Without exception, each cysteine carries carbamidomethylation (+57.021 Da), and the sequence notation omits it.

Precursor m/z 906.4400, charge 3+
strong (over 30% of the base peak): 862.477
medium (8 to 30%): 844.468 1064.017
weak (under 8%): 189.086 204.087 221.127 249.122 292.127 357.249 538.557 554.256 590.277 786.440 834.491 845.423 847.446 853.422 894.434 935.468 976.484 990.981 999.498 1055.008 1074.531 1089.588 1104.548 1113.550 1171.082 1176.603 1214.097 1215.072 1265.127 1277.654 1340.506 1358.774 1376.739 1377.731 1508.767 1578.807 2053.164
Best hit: TSTSNVEQYQAMVTSLEESLNKEK with an M+1 precursor
Match probability: 90%
Modifications: none
Chemical formula: C113H186N30O45S
Calculated mass: 2715.2909 Da
Cleavages seen: 13 of 23
Protein match: Nucleoprotein TPR (TPR, P12270)
Residues the ladder does not order: T1-S2, S4-N5, Y9-Q10, A11-M12, E18-K24
Peaks accounted for:
847.45  y7
976.48  y8 +E
1089.59  y9 +L
1176.60  y10 +S
1277.65  y11 +T
1376.74  y12 +V
1578.81  y14 +AM
935.47  y16 2+ +YQ
999.50  y17 2+ +Q
1064.02  y18 2+ +E
1113.55  y19 2+ +V
1214.10  y21 2+ +SN
189.09  b2 +TS
590.28  b6
845.42  y15-NH3 2+
990.98  y17-NH3 2+
1055.01  y18-H2O 2+
1104.55  y19-H2O 2+
1377.73  y12 isotope

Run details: Taxon: Homo sapiens. Sample conditions: material: exosomes (extracellular vesicles) from AML blasts; clinical group: acute myeloid leukemia; method: LC-MS/MS, Q Exactive. The peptides result from digestion with trypsin. The peptide ions were fragmented by HCD.